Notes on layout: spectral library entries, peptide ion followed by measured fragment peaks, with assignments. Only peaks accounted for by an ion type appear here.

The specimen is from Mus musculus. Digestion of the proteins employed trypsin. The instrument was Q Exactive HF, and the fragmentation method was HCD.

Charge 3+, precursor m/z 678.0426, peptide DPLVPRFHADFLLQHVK
> 110.072 ... 733 = imm. H
> 120.081 ... 269 = imm. F
> 129.102 ... 334 = y1-H2O
> 130.086 ... 177 = y1-NH3
> 147.113 ... 399 = y1
> 185.092 ... 377 = a2
> 213.087 ... 338 = b2
> 246.182 ... 125 = y2
> 326.171 ... 699 = b3
> 383.239 ... 224 = y3
> 425.241 ... 134 = b4
> 624.385 ... 124 = y5
> 639.699 ... 122 = y16+++
> 640.035 ... 251 = y16+++ isotope
> 724.352 ... 231 = internal-PRFHAD
> 795.931 ... 118 = y13-NH3++
> 804.443 ... 752 = y13++
> 804.944 ... 1000 = y13++ isotope
> 853.977 ... 314 = y14++
> 854.477 ... 464 = y14++ isotope
> 910.521 ... 208 = y15++
> 911.022 ... 343 = y15++ isotope
> 999.564 ... 147 = y8
Probability correct: 99%

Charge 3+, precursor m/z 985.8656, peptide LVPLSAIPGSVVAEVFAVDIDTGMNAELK
> 120.081 ... 550 = imm. F
> 129.102 ... 89 = y1-H2O
> 130.086 ... 104 = y1-NH3
> 147.113 ... 226 = y1
> 183.149 ... 162 = internal-PL-CO
> 185.165 ... 202 = a2
> 201.087 ... 139 = internal-AE
> 201.122 ... 86 = internal-LS
> 211.144 ... 184 = internal-PL
> 213.159 ... 191 = b2
> 219.113 ... 152 = internal-FA
> 260.197 ... 236 = y2
> 280.167 ... 79 = internal-PLS-H2O
> 298.177 ... 169 = internal-PLS
> 300.156 ... 117 = internal-VAE
> 318.181 ... 105 = internal-VFA
> 341.181 ... 98 = internal-PGSV
> 369.213 ... 468 = internal-PLSA
> 371.230 ... 130 = y3-H2O
> 389.239 ... 155 = y3
> 433.208 ... 104 = internal-FAVD
> 440.250 ... 174 = internal-PGSVV
> 460.278 ... 159 = y4
> 482.297 ... 1000 = internal-PLSAI
> 511.286 ... 153 = internal-PGSVVA
> 563.355 ... 156 = b6-H2O
> 574.320 ... 236 = y5
> 581.366 ... 300 = b6
> 666.457 ... 89 = a7
> 694.450 ... 587 = b7
> 705.363 ... 153 = y6
> 762.381 ... 442 = y7
> 863.428 ... 478 = y8
> 978.456 ... 720 = y9
> 1091.542 ... 350 = y10
> 1206.567 ... 835 = y11
> 1305.636 ... 514 = y12
> 1333.769 ... 102 = b14
> 1376.675 ... 260 = y13
> 1523.745 ... 261 = y14
Probability correct: 99%